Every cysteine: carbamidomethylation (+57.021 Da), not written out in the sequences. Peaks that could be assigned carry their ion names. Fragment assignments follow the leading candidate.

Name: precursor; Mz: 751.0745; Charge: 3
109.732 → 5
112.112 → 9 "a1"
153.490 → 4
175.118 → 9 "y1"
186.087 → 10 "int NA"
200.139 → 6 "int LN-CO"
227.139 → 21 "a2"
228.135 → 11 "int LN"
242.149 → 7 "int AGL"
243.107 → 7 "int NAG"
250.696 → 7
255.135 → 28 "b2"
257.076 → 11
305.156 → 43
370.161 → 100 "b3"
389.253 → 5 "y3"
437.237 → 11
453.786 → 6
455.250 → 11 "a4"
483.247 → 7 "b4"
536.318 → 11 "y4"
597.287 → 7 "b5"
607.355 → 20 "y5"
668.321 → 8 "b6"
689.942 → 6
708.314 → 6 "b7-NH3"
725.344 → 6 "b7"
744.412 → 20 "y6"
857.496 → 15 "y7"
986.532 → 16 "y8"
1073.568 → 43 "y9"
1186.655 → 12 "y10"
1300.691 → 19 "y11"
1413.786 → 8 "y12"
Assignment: (+26.02)-IDDLNAGLLNLSELHAFTLR
Reliability: 0.90
Alternative assignments: none in contention
PTMs: an acetaldehyde adduct on the N-terminus | Precursor mass error: +0.4 ppm | Backbone bonds with an ion: 17 of 19 | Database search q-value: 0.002 | Observed mass: 2250.202 Da

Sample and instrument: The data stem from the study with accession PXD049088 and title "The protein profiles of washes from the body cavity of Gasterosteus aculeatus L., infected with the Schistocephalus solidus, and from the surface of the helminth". The study's record names Gasterosteus aculeatus and Schistocephalus solidus. Conditions of this sample: setting: wild-caught, freshwater lake. The protease here was trypsin. Which instrument? Q Exactive HF-X.